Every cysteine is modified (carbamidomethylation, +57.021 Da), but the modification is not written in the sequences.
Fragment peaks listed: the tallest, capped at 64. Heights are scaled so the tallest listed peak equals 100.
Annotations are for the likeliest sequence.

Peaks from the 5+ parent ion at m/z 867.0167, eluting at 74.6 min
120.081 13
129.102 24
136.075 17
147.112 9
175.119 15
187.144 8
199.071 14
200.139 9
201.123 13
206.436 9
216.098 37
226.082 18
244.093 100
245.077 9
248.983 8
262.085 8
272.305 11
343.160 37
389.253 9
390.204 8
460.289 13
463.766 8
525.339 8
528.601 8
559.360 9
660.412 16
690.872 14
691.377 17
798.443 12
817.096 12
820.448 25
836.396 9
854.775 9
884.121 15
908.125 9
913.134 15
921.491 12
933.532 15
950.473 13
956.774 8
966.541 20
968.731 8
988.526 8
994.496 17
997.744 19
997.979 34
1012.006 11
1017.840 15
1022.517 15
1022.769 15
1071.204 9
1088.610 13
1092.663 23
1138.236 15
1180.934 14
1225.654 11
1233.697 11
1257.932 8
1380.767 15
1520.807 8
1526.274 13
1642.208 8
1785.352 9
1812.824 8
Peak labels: 244.093 b2; 216.098 a2; 343.160 b3; 820.448 y7; 966.541 y17^2+; 226.082 b2-H2O; 691.377 y12^2+ 13C; 660.412 y6; 933.532 y8; 175.119 y1; 1380.767 y12; 1017.840 y27^3+; 690.872 y12^2+; 120.081 imm. F; 460.289 y4; 817.096 y21^3+; 389.253 y3; 559.360 y5; 1257.932 b33^3+
Top candidate: NEVTEFAKTCVADESAENCDKSLHTLFGDKLCTVATLR isolated at M+1, probability 90%
PTMs: only the fixed ones
Chemical formula: C182H293N51O65S3
Calculated mass: 4329.0352 Da
Matched intensity: 43%
Backbone bonds with an ion: 13 of 37
Protein's organism: Homo sapiens
Order taken from the database: N1-E2, T4-V11, A12-E17, N18-K21, S22-L26, F27-K30, T36-L37

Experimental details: Source species: Homo sapiens. Experimental condition: clinical group: histologically normal; time: fetal; material: gut; extract: basic reversed-phase peptide fractionation; method: basic reversed-phase fractionation, LTQ Orbitrap Elite; fraction: 16. Fragmented by HCD.